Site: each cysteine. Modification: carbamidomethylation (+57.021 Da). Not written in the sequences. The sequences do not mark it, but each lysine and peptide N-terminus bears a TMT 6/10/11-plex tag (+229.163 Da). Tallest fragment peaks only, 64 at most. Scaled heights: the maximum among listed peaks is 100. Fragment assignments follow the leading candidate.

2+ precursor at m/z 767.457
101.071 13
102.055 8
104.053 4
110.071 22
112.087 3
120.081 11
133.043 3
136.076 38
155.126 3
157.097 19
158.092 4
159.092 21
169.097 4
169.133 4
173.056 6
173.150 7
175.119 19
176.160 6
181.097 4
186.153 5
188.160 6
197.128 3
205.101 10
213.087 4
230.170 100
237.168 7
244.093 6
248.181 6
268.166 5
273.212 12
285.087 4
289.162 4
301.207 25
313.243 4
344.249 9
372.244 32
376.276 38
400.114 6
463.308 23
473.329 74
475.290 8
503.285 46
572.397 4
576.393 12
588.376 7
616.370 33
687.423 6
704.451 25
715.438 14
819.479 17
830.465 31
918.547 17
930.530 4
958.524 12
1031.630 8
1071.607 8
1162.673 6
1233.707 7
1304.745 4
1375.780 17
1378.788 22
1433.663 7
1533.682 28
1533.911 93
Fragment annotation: {"101.07": "Imm-Q", "104.05": "Imm-M", "230.17": "whole tag", "273.21": "a1", "301.21": "b1", "344.25": "a2", "372.24": "b2", "376.28": "y1", "463.31": "y2", "475.29": "a3", "503.29": "b3", "576.39": "y3", "588.38": "a4", "616.37": "b4", "687.42": "y4-NH3", "704.45": "y4", "715.44": "b5", "819.48": "y5", "830.47": "b6", "918.55": "y6", "930.53": "a7", "958.52": "b7", "1031.63": "y7", "1071.61": "b8", "1162.67": "y8", "1233.71": "y9", "1533.91": "precursor"}
Peptide: AAMIVN[+0.9840]QLSK [99%]
Modified residues: deamidation on N6
Share of listed intensity explained: 60%
Bond coverage: 9 of 9
From protein: Junction plakoglobin (JUP, P14923)
Position in protein: 162-171
Precursor neutral mass: 1532.899 Da
Residues the ladder does not order: none

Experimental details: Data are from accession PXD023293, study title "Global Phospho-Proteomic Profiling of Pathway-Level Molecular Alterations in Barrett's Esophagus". Material from Homo sapiens was analysed. Digestion protease: trypsin. Instrument = Q Exactive HF-X. Fragment m/z values are singly charged equivalents where a charge could be assigned, and as recorded otherwise.